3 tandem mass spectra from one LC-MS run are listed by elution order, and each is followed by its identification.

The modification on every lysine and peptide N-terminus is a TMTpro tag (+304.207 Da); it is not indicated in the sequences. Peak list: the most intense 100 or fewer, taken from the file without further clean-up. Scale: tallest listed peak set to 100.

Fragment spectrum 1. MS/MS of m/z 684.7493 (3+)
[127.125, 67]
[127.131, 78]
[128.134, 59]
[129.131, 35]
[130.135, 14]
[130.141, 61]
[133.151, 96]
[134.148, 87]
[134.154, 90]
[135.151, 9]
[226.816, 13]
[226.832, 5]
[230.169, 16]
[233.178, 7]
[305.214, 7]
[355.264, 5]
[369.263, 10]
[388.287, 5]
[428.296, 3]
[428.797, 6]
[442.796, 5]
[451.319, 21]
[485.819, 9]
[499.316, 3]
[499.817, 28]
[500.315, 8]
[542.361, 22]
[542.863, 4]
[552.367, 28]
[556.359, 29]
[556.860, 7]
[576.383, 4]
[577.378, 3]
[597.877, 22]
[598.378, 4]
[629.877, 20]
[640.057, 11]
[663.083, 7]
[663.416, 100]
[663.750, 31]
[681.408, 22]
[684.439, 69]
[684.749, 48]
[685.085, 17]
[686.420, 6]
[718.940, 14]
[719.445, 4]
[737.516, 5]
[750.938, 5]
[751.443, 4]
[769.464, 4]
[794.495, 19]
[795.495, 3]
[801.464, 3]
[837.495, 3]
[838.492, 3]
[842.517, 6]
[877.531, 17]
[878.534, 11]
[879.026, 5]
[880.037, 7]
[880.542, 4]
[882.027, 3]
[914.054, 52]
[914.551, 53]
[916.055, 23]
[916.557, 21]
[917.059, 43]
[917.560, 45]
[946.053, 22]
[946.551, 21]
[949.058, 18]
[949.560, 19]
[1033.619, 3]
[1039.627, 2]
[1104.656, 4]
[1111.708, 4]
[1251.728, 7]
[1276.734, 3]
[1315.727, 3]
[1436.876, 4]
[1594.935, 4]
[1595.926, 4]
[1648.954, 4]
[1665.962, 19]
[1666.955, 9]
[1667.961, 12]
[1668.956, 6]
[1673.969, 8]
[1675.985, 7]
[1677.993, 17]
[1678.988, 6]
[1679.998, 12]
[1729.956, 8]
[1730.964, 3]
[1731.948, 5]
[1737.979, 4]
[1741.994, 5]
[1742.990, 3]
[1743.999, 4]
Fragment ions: reporter ion 127.125; reporter ion 127.131; reporter ion 128.134; reporter ion 129.131; reporter ion 130.135; reporter ion 130.141; reporter ion 133.151; reporter ion 134.148; reporter ion 134.154; reporter ion 135.151; whole tag 305.214; b(1)^2 369.263; b(2)^2 442.796; y(1) 451.319; b(3)^2 499.817; b(3)^2 iso1 500.315; y(2) 552.367; b(4)^2 556.359; b(4)^2 iso1 556.860; b(5)^2 629.877; p-64^3 663.416; p-64^3 iso1 663.750; y(3) 681.408; p^3 684.749; p^3 iso1 685.085; b(6)^2 686.420; b(1) 737.516; b(7)^2 750.938; b(7)^2 iso1 751.443; y(4) 794.495; y(4) iso1 795.495; b(8)^2 801.464; y(5)-64 877.531; y(5)-64 iso1 878.534; y(7)-64 1104.656; b(4) 1111.708; y(8)-64 1251.728; y(8) 1315.727; b(7)-64 1436.876
Proposed sequence: KFNLM[Oxidation]LETK (confident)
Calculated monoisotopic mass: 2051.2271 Da; Mass error: -0.5 ppm; Neutral mass: 2051.226 Da

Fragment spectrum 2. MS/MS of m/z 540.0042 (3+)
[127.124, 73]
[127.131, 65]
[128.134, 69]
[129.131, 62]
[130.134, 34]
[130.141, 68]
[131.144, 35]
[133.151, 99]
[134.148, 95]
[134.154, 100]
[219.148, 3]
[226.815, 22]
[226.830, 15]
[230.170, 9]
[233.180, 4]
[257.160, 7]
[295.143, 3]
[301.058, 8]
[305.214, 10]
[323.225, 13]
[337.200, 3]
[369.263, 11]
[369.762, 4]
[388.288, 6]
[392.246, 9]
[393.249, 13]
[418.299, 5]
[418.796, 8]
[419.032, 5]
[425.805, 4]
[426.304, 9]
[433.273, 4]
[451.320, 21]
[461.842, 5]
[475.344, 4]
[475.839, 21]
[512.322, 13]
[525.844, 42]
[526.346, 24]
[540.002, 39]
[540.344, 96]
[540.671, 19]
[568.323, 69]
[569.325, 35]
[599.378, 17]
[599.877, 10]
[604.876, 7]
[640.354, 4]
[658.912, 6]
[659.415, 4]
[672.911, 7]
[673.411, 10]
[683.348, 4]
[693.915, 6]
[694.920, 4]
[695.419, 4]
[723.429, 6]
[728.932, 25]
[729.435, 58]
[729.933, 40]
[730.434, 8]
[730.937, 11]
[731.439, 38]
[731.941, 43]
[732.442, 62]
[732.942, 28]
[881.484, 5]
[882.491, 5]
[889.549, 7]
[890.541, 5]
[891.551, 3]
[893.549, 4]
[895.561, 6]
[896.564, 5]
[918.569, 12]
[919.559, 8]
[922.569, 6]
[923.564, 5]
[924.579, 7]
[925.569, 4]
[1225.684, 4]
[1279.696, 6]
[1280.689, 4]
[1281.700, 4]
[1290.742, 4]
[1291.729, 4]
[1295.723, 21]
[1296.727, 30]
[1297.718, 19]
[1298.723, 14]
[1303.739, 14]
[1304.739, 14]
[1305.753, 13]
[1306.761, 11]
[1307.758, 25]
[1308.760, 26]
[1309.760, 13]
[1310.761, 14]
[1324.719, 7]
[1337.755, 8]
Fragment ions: reporter ion 127.124; reporter ion 127.131; reporter ion 128.134; reporter ion 129.131; reporter ion 130.134; reporter ion 130.141; reporter ion 131.144; reporter ion 133.151; reporter ion 134.148; reporter ion 134.154; y(2)-17 257.160; whole tag 305.214; b(1)^2 369.263; b(1)^2 iso1 369.762; b(2)^2 418.796; b(4)^2 525.844; b(4)^2 iso1 526.346; p^3 540.002; y(4) 568.323; y(4) iso1 569.325; b(5)^2 599.378; b(5)^2 iso1 599.877; b(6)^2 672.911; b(6)^2 iso1 673.411; y(5) 683.348; y(7) 881.484; y(7) iso1 882.491
Proposed sequence: KVVDFFVR (confident)
Calculated monoisotopic mass: 1616.9899 Da; Mass error: +0.5 ppm; Neutral mass: 1616.991 Da

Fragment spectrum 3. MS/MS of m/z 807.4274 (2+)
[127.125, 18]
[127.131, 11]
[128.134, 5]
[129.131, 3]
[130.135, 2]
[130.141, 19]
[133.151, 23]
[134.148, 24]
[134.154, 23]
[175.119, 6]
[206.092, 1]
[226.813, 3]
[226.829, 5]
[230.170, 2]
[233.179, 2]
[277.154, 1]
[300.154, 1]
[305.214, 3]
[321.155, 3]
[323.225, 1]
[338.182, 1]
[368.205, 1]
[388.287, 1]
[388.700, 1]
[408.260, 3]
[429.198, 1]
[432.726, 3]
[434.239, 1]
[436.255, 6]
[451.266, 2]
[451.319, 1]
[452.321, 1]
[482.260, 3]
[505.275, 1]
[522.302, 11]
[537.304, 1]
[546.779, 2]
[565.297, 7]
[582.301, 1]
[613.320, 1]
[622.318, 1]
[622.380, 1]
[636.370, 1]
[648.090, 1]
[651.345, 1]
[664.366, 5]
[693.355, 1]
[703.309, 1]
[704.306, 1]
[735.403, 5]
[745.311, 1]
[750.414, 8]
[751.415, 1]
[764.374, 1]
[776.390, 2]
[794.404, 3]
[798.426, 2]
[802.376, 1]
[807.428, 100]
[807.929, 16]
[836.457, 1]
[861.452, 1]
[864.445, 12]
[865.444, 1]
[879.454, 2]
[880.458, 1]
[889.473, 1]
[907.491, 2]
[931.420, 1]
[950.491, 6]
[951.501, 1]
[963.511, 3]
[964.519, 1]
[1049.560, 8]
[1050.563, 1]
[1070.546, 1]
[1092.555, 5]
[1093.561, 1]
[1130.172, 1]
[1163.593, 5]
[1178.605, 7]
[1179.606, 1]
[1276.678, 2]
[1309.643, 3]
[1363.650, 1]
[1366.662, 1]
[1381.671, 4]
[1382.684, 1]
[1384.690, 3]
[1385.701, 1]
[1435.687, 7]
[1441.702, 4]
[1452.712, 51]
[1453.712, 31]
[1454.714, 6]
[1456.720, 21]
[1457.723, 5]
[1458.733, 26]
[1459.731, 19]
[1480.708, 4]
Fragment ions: reporter ion 127.125; reporter ion 127.131; reporter ion 128.134; reporter ion 129.131; reporter ion 130.135; reporter ion 130.141; reporter ion 133.151; reporter ion 134.148; reporter ion 134.154; y(1) 175.119; int. EVA 300.154; whole tag 305.214; y(2)-17 321.155; y(2) 338.182; a(1) 408.260; int. EVAE 429.198; y(3)-17 434.239; b(1) 436.255; y(3) 451.266; y(4)-17 505.275; y(4) 522.302; a(2) 537.304; b(2) 565.297; a(3) 636.370; y(5) 651.345; b(3) 664.366; b(4) 735.403; y(6) 750.414; y(6) iso1 751.415; p-18^2 798.426; p^2 807.428; p^2 iso1 807.929; y(7)-18 861.452; b(5) 864.445; b(5) iso1 865.444; y(7) 879.454; y(7) iso1 880.458; y(8) 950.491; y(8) iso1 951.501; b(6) 963.511; b(6) iso1 964.519; y(9) 1049.560; y(9) iso1 1050.563; b(7) 1092.555; b(7) iso1 1093.561; b(8) 1163.593; y(10) 1178.605; y(10) iso1 1179.606; b(9) 1276.678
Proposed sequence: MEVAEVEALYR (confident)
Calculated monoisotopic mass: 1612.8455 Da; Mass error: -3.3 ppm; Neutral mass: 1612.840 Da

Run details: For digestion, trypsin was used. Analysis was carried out on Orbitrap Fusion Lumos.